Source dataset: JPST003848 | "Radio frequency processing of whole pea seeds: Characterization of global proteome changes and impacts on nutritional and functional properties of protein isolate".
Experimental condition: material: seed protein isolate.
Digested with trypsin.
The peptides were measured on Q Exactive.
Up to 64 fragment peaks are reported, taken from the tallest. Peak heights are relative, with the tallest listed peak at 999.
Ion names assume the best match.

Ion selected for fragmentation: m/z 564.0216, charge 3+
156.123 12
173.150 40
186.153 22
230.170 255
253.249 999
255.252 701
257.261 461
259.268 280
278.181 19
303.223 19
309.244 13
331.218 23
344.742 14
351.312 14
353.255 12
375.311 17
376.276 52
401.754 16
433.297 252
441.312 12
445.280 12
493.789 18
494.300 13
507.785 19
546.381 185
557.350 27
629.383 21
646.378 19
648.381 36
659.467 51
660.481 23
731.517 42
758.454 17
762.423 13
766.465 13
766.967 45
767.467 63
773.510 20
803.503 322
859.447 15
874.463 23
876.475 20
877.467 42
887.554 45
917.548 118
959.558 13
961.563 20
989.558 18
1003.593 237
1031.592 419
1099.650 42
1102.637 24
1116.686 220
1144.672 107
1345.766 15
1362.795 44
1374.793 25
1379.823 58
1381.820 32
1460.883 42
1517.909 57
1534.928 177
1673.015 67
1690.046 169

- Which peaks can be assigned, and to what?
  376.276	y1
433.297	y2
546.381	y3
659.467	y4
773.510	y5
887.554	y6
331.218	b1
344.742	b2²⁺
803.503	b3
917.548	b4
1031.592	b5
1144.672	b6
629.383	b7²⁺
507.785	b5-NH3²⁺
303.223	a1
660.481	a2
1003.593	a5
1116.686	a6
1690.046	prec
230.170	whole tag

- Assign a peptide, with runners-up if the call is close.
  (tmt)-TK(tmt)DNNLLGK(tmt)
Assignment confidence: confident

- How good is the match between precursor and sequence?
  The expected m/z is 564.0204, making the error +2.1 ppm.

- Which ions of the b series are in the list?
  b1, b2, b3, b4, b5, b6 and b7.

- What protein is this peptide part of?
  70-kilodalton heat shock protein (KIW84_035566, A0A9D5B0W0, Pisum sativum), residues 456 to 464 (not unique: other genes encoding it, 5).

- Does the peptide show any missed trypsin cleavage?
  Yes, 1: after K2.